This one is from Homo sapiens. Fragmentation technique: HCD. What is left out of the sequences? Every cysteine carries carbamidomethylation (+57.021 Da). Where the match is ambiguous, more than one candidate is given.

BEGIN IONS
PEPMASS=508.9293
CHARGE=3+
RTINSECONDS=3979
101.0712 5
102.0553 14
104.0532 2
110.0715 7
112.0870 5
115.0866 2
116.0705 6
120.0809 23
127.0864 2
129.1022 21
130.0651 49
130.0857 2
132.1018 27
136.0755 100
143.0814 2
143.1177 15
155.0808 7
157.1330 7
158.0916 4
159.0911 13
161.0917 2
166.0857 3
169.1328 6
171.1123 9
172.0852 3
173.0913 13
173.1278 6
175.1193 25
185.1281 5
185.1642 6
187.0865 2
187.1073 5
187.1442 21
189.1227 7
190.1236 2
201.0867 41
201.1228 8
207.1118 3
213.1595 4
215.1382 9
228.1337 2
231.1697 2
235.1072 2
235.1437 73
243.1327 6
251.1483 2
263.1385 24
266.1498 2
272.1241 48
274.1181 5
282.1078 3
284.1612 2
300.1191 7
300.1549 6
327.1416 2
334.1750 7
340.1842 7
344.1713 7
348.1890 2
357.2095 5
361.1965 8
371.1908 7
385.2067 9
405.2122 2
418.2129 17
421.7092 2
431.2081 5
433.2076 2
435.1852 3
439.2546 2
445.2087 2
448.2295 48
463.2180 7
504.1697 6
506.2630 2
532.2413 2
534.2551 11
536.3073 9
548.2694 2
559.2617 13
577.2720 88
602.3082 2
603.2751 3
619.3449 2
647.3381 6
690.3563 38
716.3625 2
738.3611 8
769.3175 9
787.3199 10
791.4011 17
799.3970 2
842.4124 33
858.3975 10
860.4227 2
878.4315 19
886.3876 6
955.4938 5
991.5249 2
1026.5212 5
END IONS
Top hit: YVAEALSTLESWR
Chance of being right: 0.99
Mods: none | Error: +2.7 ppm | Intensity explained: 66% | Bonds covered: 11 of 12 | Protein: Outer dense fiber protein 2 (ODF2, Q5BJF6) | Taxon: Homo sapiens | Neutral mass: 1523.766 Da | Order not shown by the fragments: Y1-V2
Explained peaks: Imm-E (102.06), Imm-R-NH3 (112.09), Imm-Y (136.08), int(VA-CO) (143.12), int(AL-CO) (157.13), y1-NH3+ (158.09), Imm-W (159.09), int(VA) (171.11), int(AE-CO) (173.09), int(LS-CO) (173.13), y1+ (175.12), int(AL) (185.13), int(TL-CO) (187.14), int(AE) (201.09), int(LS) (201.12), int(TL) (215.14), a2+ (235.14), int(LE) (243.13), b2+ (263.14), int(AEA) (272.12), int(SW) (274.12), int(VAE) (300.15), b3+ (334.18), y2-NH3+ (344.17), y2+ (361.20), int(VAEA) (371.19), int(AEAL) (385.21), b4-H2O+ (445.21), y3+ (448.23), b4+ (463.22), a5+ (506.26), b5+ (534.26), y4-H2O+ (559.26), y4+ (577.27), a6+ (619.34), b6+ (647.34), y5+ (690.36), b7-H2O+ (716.36), y6+ (791.40), y7-H2O+ (860.42), y7+ (878.43), y8+ (991.52)